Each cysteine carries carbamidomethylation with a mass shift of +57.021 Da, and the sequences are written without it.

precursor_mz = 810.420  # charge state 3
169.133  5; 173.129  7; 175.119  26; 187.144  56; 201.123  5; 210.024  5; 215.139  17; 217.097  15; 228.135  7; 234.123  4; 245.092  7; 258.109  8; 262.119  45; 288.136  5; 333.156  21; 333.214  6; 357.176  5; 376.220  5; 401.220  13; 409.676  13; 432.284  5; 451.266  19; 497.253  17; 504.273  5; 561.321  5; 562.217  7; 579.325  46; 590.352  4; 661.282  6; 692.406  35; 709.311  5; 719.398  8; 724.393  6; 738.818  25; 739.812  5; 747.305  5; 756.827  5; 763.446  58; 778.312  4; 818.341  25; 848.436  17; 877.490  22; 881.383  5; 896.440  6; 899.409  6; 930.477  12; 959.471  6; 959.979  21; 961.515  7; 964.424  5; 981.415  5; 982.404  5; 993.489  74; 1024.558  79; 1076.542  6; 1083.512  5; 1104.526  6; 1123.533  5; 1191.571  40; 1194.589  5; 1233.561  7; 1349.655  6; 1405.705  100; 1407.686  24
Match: (+42.01)-ISNIPDEYFKRFNALQYLR
Match confidence: 0.90
Modified residues: acetylation on the N-terminus
Elemental formula: C113H169N29O31
Theoretical neutral mass: 2428.2539 Da
Matched intensity: 41%
Cleavages seen: 8 of 18
Source protein: Lumican (LUM, P51884)
Protein positions: 217-235
Protein's organism: Homo sapiens
Observed mass: 2428.238 Da
Fragment annotation:
169.133  5 (n/a); 173.129  7 (n/a); 175.119  26 (y1); 187.144  56 (n/a); 201.123  5 (n/a); 210.024  5 (n/a); 215.139  17 (a2); 217.097  15 (n/a); 228.135  7 (n/a); 234.123  4 (n/a); 245.092  7 (n/a); 258.109  8 (n/a); 262.119  45 (n/a); 288.136  5 (n/a); 333.156  21 (internal-FNA); 333.214  6 (n/a); 357.176  5 (b3); 376.220  5 (n/a); 401.220  13 (n/a); 409.676  13 (n/a); 432.284  5 (n/a); 451.266  19 (y3); 497.253  17 (n/a); 504.273  5 (y8-NH3++); 561.321  5 (n/a); 562.217  7 (n/a); 579.325  46 (y4); 590.352  4 (n/a); 661.282  6 (n/a); 692.406  35 (y5); 709.311  5 (n/a); 719.398  8 (n/a); 724.393  6 (n/a); 738.818  25 (n/a); 739.812  5 (n/a); 747.305  5 (n/a); 756.827  5 (n/a); 763.446  58 (y6); 778.312  4 (n/a); 818.341  25 (n/a); 848.436  17 (n/a); 877.490  22 (y7); 881.383  5 (n/a); 896.440  6 (n/a); 899.409  6 (n/a); 930.477  12 (n/a); 959.471  6 (n/a); 959.979  21 (n/a); 961.515  7 (n/a); 964.424  5 (n/a); 981.415  5 (n/a); 982.404  5 (n/a); 993.489  74 (n/a); 1024.558  79 (y8); 1076.542  6 (n/a); 1083.512  5 (n/a); 1104.526  6 (n/a); 1123.533  5 (n/a); 1191.571  40 (n/a); 1194.589  5 (n/a); 1233.561  7 (n/a); 1349.655  6 (n/a); 1405.705  100 (b11); 1407.686  24 (n/a)

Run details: Material from Homo sapiens was analysed. Sample details: material: saphenous vein tissue; clinical group: normal saphenous vein; extract: 4 M guanidine hydrochloride extract. Protease: trypsin. MS/MS fragmentation: HCD.